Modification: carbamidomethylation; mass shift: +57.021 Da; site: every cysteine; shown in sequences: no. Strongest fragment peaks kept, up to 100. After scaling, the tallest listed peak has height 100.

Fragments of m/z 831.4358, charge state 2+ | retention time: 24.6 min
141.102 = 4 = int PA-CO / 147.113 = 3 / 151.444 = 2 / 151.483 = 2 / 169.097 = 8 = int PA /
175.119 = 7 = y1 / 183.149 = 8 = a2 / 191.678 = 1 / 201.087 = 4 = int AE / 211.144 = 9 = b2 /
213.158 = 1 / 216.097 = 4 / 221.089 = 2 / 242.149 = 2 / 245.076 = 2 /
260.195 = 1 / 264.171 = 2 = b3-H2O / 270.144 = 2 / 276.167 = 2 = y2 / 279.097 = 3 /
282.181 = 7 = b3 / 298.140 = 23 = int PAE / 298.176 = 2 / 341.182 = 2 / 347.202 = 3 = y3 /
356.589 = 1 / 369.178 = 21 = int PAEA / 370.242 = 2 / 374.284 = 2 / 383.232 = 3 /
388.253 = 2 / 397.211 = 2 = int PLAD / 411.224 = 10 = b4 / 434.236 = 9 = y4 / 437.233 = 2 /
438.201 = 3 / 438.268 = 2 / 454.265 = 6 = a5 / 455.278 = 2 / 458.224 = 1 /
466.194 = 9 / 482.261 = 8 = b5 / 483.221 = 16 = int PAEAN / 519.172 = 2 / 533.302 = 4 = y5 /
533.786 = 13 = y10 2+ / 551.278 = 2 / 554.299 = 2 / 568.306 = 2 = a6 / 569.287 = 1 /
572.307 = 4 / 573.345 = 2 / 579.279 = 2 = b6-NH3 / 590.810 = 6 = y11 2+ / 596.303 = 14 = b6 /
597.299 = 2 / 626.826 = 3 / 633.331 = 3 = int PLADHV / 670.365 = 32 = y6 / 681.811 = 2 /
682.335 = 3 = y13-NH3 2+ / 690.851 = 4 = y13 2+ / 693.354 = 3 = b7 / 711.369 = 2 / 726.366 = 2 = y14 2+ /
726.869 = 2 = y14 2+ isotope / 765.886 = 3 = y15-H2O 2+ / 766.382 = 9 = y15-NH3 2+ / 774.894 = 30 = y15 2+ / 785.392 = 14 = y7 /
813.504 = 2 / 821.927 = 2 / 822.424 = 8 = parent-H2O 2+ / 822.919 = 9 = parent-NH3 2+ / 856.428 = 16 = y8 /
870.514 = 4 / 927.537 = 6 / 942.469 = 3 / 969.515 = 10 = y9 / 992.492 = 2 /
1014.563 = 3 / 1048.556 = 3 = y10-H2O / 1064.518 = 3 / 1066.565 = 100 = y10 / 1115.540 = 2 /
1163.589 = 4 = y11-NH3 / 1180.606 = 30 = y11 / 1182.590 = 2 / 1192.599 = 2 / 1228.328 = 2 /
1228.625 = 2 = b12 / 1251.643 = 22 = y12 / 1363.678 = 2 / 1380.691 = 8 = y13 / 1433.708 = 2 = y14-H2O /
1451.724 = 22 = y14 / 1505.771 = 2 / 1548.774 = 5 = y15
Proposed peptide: IPAEANPLADHVSATR (99%)
Molecular formula: C71H116N22O24; Calculated mass: 1660.8533 Da; Error: +2.3 ppm; Matched intensity: 82%; Bonds covered: 15 of 15; Protein: E3 ubiquitin-protein ligase MARCHF5 (MARCHF5, Q9NX47); Location: 193-208; Neutral mass: 1660.857 Da; Residues the ladder does not order: none

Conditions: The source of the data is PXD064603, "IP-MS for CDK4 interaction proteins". The sample was prepared from Homo sapiens. Sample conditions: strain: HEK-293T; material: cells; genotype: Flag-CDK4 overexpression; treatment: anti-Flag immunoprecipitation; time: 48 h after transfection; extract: Flag M2-agarose pull-down, SDS-PAGE. Digestion enzyme: trypsin. MS/MS on Orbitrap Fusion Lumos, fragmentation by HCD.